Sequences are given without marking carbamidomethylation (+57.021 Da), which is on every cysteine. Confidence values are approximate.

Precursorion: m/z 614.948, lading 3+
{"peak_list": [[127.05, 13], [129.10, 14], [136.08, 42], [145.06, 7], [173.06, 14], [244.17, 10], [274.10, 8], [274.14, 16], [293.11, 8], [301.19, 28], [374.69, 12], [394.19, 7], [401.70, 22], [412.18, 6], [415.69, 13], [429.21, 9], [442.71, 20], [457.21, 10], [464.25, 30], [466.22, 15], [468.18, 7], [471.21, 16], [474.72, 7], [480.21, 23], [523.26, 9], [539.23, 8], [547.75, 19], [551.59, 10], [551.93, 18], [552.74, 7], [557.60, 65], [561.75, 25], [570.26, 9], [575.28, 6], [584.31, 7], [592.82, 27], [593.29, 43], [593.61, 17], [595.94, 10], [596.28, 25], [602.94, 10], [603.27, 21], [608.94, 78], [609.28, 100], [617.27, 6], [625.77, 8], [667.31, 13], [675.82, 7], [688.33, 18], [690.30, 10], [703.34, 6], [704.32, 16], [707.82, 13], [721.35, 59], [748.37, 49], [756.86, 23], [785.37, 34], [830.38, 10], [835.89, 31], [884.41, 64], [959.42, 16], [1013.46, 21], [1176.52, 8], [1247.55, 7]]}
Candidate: GDTGHKAYEYQEYGPK
ID confidence: 99%
Bond coverage: 14 of 15; Order not shown by the fragments: P15-K16
Labelled peaks: y2+ +PK at 244.17; y3+ +G at 301.19; y4+ +Y at 464.25; y5+ +E at 593.29; y6+ +Q at 721.35; y7+ +Y at 884.41; y7++ at 442.71; y8+ +E at 1013.46; y9+ +Y at 1176.52; y10+ +A at 1247.55; y11++ +K at 688.33; y12++ +H at 756.86; y13++ +G at 785.37; y14++ +T at 835.89; y14+++ at 557.60; y15+++ +D at 595.94; b2+ +GD at 173.06; b3+ +T at 274.10; b5+ +GH at 468.18; b6+ +K at 596.28; b7+ +A at 667.31; b8+ +Y at 830.38; b8++ at 415.69; b9+ +E at 959.42; b9++ at 480.21; b10++ +Y at 561.75; b11++ +Q at 625.77; b12++ +E at 690.30; y1-H2O+ at 129.10; y5-H2O+ at 575.28; y6-H2O+ at 703.34; y6-NH3+ at 704.32; b9-H2O++ at 471.21; b10-H2O++ at 552.74; b11-NH3++ at 617.27; a2+ at 145.06; p-H2O+++ at 608.94; p-NH3+++ at 609.28; int(YE) at 293.11; immonium Y at 136.08

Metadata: The sample: run type: standard. Which fragmentation method? HCD. Source: synthetic peptides.